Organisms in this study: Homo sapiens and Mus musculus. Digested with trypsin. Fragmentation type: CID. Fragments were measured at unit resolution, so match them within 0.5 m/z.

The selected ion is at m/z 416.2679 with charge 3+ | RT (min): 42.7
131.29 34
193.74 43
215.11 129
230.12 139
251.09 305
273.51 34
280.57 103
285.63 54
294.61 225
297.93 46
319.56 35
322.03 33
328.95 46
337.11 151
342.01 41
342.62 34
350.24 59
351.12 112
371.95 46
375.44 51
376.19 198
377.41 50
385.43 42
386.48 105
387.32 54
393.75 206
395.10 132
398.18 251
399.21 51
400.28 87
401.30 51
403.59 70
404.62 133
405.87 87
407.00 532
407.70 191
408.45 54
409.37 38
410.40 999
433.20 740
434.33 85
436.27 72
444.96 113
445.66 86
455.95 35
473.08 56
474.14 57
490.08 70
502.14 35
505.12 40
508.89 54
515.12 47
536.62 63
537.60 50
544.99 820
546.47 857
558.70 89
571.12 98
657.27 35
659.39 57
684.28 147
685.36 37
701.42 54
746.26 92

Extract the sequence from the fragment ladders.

The neutral mass calculated from the precursor m/z 416.2679 and charge 3+ is 1245.782 Da.

Take water plus a proton (19.018) as the start and read the y series from the C-terminus:
y1 376.19: +357.17 = K(+229.16)
y2 433.20: +57.01 = G
y3 546.47: +113.27 = L/I
y4 659.39: +112.92 = L/I
y5 746.26: +86.87 = S
Subtract the last y ion from the whole peptide (MH+): 500.53 = a gap consistent with D + R, after taking off the terminal +229.16

These singly charged ions give only part of the sequence: [500.53 Da]SLLGK(+229.16). Any L could be I.

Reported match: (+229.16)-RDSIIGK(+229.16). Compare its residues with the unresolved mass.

Gap 500.53 -> (+229.16)-RD (500.291)
Its calculated mass is 1245.781 Da, and the precursor gives 1245.782.

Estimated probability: 99%
Peaks accounted for:
y1 376.19
y2 433.20
y3 546.47
y4 659.39
y5 746.26
b2^2+ 251.09
b3^2+ 294.61
b4 701.42
b4^2+ 351.12
b5^2+ 407.70
b6^2+ 436.27
p-H2O^3+ 410.40
y2 iso1 434.33